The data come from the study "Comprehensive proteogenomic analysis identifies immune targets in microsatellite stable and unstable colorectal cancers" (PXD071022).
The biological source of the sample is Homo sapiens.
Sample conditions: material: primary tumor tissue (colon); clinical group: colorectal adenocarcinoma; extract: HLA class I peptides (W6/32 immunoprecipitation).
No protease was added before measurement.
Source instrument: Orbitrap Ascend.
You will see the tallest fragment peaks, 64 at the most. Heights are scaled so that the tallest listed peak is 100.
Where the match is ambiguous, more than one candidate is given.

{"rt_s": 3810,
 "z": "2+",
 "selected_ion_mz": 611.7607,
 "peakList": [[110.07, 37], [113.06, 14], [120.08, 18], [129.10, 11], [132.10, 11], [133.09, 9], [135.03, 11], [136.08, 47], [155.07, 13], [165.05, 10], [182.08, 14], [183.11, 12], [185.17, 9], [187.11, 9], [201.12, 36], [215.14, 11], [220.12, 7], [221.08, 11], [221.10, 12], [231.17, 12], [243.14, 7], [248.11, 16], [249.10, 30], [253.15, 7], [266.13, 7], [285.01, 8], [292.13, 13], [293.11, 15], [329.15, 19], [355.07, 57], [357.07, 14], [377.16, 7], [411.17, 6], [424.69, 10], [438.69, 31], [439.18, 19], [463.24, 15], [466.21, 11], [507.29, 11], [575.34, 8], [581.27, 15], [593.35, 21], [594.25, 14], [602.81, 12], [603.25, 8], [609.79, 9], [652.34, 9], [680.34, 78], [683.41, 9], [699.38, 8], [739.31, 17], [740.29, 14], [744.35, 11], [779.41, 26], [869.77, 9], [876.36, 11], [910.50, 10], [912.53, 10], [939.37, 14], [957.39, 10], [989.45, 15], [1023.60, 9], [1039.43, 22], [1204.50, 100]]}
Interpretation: QHQTMMHYF
Reliability: strong
Modified residues: none
Monoisotopic mass: 1221.5059 Da
Mass error: +0.7 ppm
Explained intensity: 31%
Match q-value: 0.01
Protein's organism: Homo sapiens
Precursor neutral mass: 1221.507 Da
Stretches of unproven order: Q1-H2, Q3-T4, Y8-F9
Matched peaks:
m/z 110.07: imm. H
m/z 120.08: imm. F
m/z 136.08: imm. Y
m/z 248.11: b4++
m/z 249.10: b2-NH3+
m/z 266.13: b2+
m/z 329.15: y2+
m/z 377.16: b3-NH3+
m/z 438.69: b7-H2O++
m/z 439.18: b7-NH3++
m/z 466.21: y3+
m/z 603.25: prec-NH3++
m/z 739.31: b6-H2O+
m/z 740.29: b6-NH3+
m/z 876.36: b7-H2O+
m/z 939.37: y7-H2O+
m/z 957.39: y7+
m/z 1039.43: b8-H2O+